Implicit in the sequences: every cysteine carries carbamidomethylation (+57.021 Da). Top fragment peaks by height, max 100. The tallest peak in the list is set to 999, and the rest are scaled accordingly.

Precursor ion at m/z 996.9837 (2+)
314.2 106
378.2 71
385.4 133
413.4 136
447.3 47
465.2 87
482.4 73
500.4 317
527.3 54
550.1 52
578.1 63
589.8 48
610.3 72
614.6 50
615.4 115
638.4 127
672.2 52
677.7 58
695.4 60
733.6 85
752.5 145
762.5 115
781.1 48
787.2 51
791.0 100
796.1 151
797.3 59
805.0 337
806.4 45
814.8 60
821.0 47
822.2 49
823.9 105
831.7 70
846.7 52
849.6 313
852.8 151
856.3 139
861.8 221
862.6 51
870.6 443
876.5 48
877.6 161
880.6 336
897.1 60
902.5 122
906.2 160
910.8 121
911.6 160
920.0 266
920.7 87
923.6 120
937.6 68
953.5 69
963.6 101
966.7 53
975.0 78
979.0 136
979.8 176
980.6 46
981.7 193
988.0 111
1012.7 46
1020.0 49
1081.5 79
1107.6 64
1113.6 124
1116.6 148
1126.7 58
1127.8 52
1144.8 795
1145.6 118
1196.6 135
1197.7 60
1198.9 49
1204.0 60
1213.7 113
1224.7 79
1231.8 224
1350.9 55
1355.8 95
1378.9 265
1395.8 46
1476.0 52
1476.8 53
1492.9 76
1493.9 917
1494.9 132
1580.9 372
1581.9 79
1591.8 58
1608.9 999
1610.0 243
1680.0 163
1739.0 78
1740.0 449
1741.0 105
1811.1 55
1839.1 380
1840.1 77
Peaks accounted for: [(385.4, "y_3 or a_3"), (413.4, "b_3"), (500.4, "y_4"), (615.4, "y_5"), (638.4, "b_5"), (733.6, "y_12-H2O++"), (752.5, "b_6"), (762.5, "y_6"), (791.0, "y_13++"), (805.0, "b_13++"), (849.6, "y_7"), (870.6, "b_14++"), (880.6, "b_7"), (923.6, "y_15++"), (963.6, "b_8-H2O"), (981.7, "b_8"), (988.0, "prec-H2O++"), (1012.7, "y_8"), (1113.6, "y_9"), (1126.7, "b_9-H2O"), (1144.8, "b_9"), (1145.6, "b_9 M+1"), (1213.7, "b_10-H2O"), (1224.7, "y_10-NH3"), (1231.8, "b_10"), (1350.9, "a_11"), (1355.8, "y_11"), (1378.9, "b_11"), (1476.0, "b_12-H2O"), (1476.8, "b_12-NH3"), (1493.9, "b_12"), (1494.9, "b_12 M+1"), (1580.9, "y_13"), (1581.9, "y_13 M+1"), (1591.8, "b_13-NH3"), (1608.9, "b_13"), (1610.0, "b_13 M+1"), (1680.0, "y_14"), (1740.0, "b_14"), (1741.0, "b_14 M+1"), (1839.1, "b_15"), (1840.1, "b_15 M+1")]
Best hit: FR(+10.01)VPQNQTYSFDDMVK(+8.01) [very high]
PTMs: a heavy SILAC label on R2 and a heavy SILAC label on K16
Formula: C76[13C]12H131N17[15N]6O27S
Monoisotopic mass: 1991.9530 Da
Precursor mass error: -0.1 ppm
Matched intensity: 65%
Cleavages seen: 14 of 15
Species: Staphylococcus aureus
Neutral mass: 1991.953 Da

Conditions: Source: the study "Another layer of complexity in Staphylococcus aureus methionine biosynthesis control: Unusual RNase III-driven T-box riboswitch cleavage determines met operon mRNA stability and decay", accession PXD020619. The biological material was derived from Staphylococcus aureus subsp. aureus str. Newman. Peptides were produced with trypsin as the protease. MS/MS fragmentation: CID. Fragment tolerance: 0.5 m/z.